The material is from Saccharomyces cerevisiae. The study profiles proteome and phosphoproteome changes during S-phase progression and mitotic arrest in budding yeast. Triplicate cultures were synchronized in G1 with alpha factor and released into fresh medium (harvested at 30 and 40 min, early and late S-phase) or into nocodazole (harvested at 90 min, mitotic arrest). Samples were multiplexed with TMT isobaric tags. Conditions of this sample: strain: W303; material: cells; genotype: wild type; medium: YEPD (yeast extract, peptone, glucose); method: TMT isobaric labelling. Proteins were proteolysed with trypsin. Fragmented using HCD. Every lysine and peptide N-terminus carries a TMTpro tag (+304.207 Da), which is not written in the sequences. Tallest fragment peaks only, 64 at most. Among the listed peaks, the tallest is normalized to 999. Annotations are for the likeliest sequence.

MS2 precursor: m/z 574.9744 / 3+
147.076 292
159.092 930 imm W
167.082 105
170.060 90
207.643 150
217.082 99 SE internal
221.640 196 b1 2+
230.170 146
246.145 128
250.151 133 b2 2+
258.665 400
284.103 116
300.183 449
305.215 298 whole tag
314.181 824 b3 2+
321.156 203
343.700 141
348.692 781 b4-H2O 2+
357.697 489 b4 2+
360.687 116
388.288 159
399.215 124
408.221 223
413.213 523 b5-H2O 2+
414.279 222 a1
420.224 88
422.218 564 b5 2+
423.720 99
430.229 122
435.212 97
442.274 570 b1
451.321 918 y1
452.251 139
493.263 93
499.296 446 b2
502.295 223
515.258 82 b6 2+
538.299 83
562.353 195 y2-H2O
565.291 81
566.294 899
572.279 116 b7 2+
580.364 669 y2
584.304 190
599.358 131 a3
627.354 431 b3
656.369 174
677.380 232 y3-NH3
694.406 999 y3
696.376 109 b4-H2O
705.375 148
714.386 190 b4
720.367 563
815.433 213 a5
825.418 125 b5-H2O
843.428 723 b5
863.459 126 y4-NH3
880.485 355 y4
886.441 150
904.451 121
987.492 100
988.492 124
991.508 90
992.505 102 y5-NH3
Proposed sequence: HGQSEWNEK
P(correct): 99%
Mods: only the fixed ones; Chemical formula: C63[13C]14H117N17[15N]4O23; Calculated monoisotopic mass: 1721.8982 Da; Error: +1.8 ppm; Explained intensity: 65%; Bonds covered: 8 of 8; Protein match: Phosphoglycerate mutase 1 (GPM1, P00950); Position in protein: 9-17; Neutral mass: 1721.901 Da; Order not shown by the fragments: none